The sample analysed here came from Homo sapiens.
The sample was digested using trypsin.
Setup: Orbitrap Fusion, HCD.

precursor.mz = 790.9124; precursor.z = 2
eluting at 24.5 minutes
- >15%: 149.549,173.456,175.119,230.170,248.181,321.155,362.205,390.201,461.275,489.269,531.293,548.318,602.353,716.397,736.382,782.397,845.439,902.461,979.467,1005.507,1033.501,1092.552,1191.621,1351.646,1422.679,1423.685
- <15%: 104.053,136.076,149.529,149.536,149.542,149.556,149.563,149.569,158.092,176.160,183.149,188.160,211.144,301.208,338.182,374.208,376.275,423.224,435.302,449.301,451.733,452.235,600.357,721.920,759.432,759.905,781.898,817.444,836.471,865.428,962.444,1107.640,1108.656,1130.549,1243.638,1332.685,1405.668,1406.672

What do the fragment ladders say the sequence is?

The precursor ion at m/z 790.9124 carries charge 2+, so its neutral mass is 1579.810 Da.

y ions in order from the C-terminus, measured from water plus a proton (19.018):
y1 175.119: +156.101 = R
y2 338.182: +163.063 = Y
y4 548.318: +210.136 = tentatively L/I + P, order unknown
y6 736.382: +188.064 = tentatively G + M, or S + T, order unknown
y7 865.428: +129.046 = E
y8 979.467: +114.039 = N
y9 1092.552: +113.085 = L/I
y10 1191.621: +99.069 = V
Last y ion to whole peptide (MH+): 389.20 = C(+57.02) with the terminal +229.16

Start at 1.007 (a proton) and follow the b series from the N-terminus:
b1 390.201: +389.194 = C(+57.02) with the terminal +229.16
b2 489.269: +99.068 = V
b3 602.353: +113.084 = L/I
b4 716.397: +114.044 = N
b5 845.439: +129.042 = E
b6 902.461: +57.022 = G
b7 1033.501: +131.040 = M
b8 1130.549: +97.048 = P
b9 1243.638: +113.089 = L/I
End of the b ladder to MH+ - H2O: 319.17 = tentatively R + Y, order unknown

(tmt)-C(cam)VLNEGMPIYR matches; calculated mass 1579.805 Da. The masses do not tell L from I, so that choice is not read from the ladders.

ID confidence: confident
Peak assignments:
m/z 104.053: M immonium
m/z 136.076: Y immonium
m/z 158.092: y1-NH3+
m/z 175.119: y1+
m/z 183.149: PI-CO internal
m/z 211.144: PI internal
m/z 230.170: whole tag
m/z 321.155: y2-NH3+
m/z 338.182: y2+
m/z 362.205: a1+
m/z 374.208: PIY internal
m/z 390.201: b1+
m/z 461.275: a2+
m/z 489.269: b2+
m/z 531.293: y4-NH3+
m/z 548.318: y4+
m/z 602.353: b3+
m/z 716.397: b4+
m/z 736.382: y6+
m/z 781.898: precursor-H2O++
m/z 782.397: precursor-NH3++
m/z 817.444: a5+
m/z 845.439: b5+
m/z 865.428: y7+
m/z 902.461: b6+
m/z 962.444: y8-NH3+
m/z 979.467: y8+
m/z 1005.507: a7+
m/z 1033.501: b7+
m/z 1092.552: y9+
m/z 1130.549: b8+
m/z 1191.621: y10+
m/z 1243.638: b9+